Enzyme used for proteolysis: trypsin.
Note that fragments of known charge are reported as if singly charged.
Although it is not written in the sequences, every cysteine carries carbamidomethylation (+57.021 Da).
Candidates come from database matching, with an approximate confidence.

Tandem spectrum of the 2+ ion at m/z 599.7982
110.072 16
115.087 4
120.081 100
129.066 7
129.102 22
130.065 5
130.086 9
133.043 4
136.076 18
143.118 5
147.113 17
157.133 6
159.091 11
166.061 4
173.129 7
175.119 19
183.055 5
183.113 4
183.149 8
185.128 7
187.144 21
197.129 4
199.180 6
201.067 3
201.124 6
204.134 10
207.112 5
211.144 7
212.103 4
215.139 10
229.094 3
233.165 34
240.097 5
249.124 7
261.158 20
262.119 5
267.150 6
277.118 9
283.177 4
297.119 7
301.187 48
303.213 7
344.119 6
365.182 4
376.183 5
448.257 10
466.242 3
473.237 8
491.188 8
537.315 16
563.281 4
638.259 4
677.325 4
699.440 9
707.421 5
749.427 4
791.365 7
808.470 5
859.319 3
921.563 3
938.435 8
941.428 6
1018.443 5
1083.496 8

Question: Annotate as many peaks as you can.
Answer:
147.113,y1
204.134,y2
301.187,y3
448.257,y4
563.281,y5
677.325,y6
791.365,y7
938.435,y8
261.158,b2
129.102,y1-H2O
130.086,y1-NH3
283.177,y3-H2O
233.165,a2
229.094,NN internal
262.119,FN internal
344.119,NND internal
491.188,FNND internal
120.081,imm(F)

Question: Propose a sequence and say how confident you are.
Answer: IFFNNDFPGK
Confidence: 0.99